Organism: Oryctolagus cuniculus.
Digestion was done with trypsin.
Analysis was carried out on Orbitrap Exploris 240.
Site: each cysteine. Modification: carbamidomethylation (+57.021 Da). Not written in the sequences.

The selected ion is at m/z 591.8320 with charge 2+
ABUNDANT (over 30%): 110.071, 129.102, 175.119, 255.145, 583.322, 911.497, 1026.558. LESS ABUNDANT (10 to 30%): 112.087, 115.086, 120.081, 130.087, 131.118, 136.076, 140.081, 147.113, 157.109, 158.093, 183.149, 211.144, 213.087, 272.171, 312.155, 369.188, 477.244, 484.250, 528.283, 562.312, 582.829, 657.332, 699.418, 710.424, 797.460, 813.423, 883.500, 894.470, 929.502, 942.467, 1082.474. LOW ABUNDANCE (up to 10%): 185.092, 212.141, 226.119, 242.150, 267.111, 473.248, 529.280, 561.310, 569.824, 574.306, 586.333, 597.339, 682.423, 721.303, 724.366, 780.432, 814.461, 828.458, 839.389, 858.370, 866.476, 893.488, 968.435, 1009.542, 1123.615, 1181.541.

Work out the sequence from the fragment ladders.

Precursor m/z 591.8320, charge 2+, neutral mass 1181.649 Da.

y ions read from the C-terminal end; the starting point is water plus a proton (19.018):
y1 175.119: +156.101 = R
y2 272.171: +97.052 = P
y4 473.248: +201.077 = possibly N + S (order not shown)
y5 586.333: +113.085 = L/I
y6 699.418: +113.085 = L/I
y7 828.458: +129.040 = E
y8 929.502: +101.044 = T
y9 1026.558: +97.056 = P
Step from the last y ion to MH+: 156.10 = R

Reading from the N-terminal end, the b series starts at a proton (1.007):
b(n) 484.250: +483.243 = residues not identified by this step
b(n) 597.339: +113.089 = L/I
b(n) 710.424: +113.085 = L/I
b(n) 797.460: +87.036 = S
b(n) 911.497: +114.037 = N
The last b ion falls 253.15 short of MH+ minus water, which corresponds to possibly P + R (order not shown)

Record: peptide RPTELLSNPR, matched; mass 1181.652 Da, calculated. The ladders do not distinguish L from I.

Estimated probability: 0.99
Fragment assignments: 112.09 = Imm-R-NH3; 157.11 = y1-H2O; 158.09 = y1-NH3; 175.12 = y1; 255.15 = y2-NH3; 272.17 = y2; 369.19 = y3-NH3; 473.25 = y4; 484.25 = b4; 582.83 = prec-H2O^2; 583.32 = prec-NH3^2; 586.33 = y5; 597.34 = b5; 682.42 = a6; 699.42 = y6; 710.42 = b6; 780.43 = b7-NH3; 797.46 = b7; 828.46 = y7; 883.50 = a8; 893.49 = b8-H2O; 894.47 = b8-NH3; 911.50 = b8; 929.50 = y8; 1009.54 = y9-NH3; 1026.56 = y9